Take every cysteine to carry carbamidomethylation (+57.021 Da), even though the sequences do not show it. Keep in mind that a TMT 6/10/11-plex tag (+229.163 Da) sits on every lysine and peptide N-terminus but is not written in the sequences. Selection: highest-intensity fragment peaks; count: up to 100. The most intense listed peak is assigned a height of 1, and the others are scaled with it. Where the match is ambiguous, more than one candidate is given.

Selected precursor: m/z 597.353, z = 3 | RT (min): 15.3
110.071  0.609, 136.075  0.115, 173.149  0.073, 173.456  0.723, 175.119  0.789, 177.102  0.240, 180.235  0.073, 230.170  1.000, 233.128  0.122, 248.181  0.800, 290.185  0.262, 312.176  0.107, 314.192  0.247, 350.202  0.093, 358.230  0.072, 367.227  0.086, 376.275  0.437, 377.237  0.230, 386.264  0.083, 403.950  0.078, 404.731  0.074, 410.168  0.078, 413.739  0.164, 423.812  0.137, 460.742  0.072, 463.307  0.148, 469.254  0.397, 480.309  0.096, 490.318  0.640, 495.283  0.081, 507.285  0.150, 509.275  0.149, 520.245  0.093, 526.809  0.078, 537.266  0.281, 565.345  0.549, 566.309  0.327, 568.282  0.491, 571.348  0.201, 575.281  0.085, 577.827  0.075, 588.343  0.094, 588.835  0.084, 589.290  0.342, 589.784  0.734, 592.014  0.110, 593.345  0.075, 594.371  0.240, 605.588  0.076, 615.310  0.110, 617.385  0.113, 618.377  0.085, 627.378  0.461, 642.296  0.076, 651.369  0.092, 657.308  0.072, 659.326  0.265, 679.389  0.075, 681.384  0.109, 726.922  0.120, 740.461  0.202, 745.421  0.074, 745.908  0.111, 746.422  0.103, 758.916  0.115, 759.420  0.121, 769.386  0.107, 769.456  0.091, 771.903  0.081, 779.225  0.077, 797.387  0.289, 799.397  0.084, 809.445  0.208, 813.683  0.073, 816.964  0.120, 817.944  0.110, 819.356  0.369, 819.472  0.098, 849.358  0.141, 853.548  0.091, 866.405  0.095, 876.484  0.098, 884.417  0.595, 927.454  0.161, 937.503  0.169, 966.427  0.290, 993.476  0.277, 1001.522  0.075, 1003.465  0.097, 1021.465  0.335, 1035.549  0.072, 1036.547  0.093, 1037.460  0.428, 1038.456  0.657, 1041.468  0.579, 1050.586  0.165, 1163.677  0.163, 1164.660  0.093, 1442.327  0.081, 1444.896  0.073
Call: HLGGSQQLLHNK - very high, 99%
Formula: C73[13C]8H134N22[15N]2O21
Intensity explained: 24%
Bond coverage: 9 of 11
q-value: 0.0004
Source protein: Semenogelin-1 (SEMG1, P04279)
Residues: 99-110
Species: Homo sapiens
Precursor neutral mass: 1789.037 Da
Explained peaks: {"immonium H": 110.071, "cleaved tag": 230.170, "y3++": 314.192, "b1+": 367.227, "y1+": 376.275, "b7-NH3++": 460.742, "b7++": 469.254, "b2+": 480.309, "y2+": 490.318, "y3+": 627.378, "b5+": 681.384, "y4+": 740.461, "b6+": 809.445, "y5+": 853.548, "b7+": 937.503, "b8+": 1050.586, "b9+": 1163.677}
Likely co-fragmented peptide: FCPYSHR, 2+, precursor 598.30. Ions: y1+ 175.119, y2+ 312.176, b2+ 537.266, y5+ 659.326, b4+ 797.387, y6+ 819.356, b5+ 884.417

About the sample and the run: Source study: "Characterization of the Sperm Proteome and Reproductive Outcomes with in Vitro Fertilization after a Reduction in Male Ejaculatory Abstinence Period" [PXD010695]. Sample: Homo sapiens. Sample details: material: sperm from semen; clinical group: normal. Enzyme: trypsin. Instrument = Orbitrap Fusion; fragmentation = HCD.